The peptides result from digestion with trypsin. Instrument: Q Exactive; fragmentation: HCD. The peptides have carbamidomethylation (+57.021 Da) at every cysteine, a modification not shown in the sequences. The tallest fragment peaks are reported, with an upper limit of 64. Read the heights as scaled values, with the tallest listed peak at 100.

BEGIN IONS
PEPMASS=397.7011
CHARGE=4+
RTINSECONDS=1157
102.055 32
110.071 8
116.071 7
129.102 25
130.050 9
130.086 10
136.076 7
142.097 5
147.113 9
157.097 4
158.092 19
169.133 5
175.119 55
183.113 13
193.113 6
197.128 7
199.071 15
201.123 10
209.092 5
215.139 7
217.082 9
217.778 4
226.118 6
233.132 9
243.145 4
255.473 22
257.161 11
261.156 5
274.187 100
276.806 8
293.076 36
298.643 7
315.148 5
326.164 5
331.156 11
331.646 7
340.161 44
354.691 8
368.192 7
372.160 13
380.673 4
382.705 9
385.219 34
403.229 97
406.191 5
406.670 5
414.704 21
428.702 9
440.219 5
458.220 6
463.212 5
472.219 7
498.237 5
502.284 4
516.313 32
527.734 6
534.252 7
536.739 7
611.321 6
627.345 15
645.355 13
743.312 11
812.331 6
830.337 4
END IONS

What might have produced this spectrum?
NKHESM(ox)ISELEVR
Confidence: almost certain, 98%

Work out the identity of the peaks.
102.055 (E immonium), 110.071 (H immonium), 158.092 (y1-NH3), 175.119 (y1), 183.113 (IS-H2O internal), 193.113 (y3-H2O++), 199.071 (ES-H2O internal), 201.123 (IS internal), 217.082 (ES internal), 226.118 (b2-NH3), 243.145 (b2), 257.161 (y2-NH3), 274.187 (y2), 298.643 (b5++), 315.148 (b8+++), 372.160 (b6++), 385.219 (y3-H2O), 403.229 (y3), 428.702 (b7++), 463.212 (b8-H2O++), 472.219 (b8++), 516.313 (y4), 527.734 (b9-H2O++), 536.739 (b9++), 627.345 (y5-H2O), 645.355 (y5), 743.312 (b6)

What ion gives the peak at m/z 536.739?
The peak at m/z 536.739 comes from b9++, that is, the first 9 residues (NKHESMISE), charge 2+.

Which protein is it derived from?
Myosin-11 (MYH11, P35749), residues 1030 to 1042.

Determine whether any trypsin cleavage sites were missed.
The number of missed sites is 1: after K2.